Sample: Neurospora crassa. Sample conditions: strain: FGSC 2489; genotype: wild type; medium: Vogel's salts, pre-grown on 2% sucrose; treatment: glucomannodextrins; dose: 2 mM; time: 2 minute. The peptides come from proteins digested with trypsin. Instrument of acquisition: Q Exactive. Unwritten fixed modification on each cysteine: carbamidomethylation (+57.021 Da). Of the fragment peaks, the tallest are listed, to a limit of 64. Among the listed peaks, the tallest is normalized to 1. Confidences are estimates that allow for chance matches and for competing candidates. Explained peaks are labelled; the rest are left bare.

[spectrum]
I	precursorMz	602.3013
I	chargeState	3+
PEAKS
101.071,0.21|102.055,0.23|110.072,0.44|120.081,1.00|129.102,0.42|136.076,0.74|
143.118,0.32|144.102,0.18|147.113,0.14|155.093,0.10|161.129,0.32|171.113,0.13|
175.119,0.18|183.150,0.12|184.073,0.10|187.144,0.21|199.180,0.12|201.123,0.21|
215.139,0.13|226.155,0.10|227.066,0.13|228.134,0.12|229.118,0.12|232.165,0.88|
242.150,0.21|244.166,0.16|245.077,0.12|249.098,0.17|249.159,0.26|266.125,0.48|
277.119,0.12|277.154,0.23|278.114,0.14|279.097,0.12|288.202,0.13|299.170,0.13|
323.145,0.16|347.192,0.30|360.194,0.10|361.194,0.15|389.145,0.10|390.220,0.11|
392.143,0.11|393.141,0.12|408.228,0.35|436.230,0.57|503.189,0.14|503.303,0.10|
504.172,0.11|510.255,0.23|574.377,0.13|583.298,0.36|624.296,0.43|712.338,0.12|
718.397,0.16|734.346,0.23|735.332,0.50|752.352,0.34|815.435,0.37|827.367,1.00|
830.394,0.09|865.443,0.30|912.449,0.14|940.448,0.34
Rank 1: unknown
Precursor neutral mass: 1803.882 Da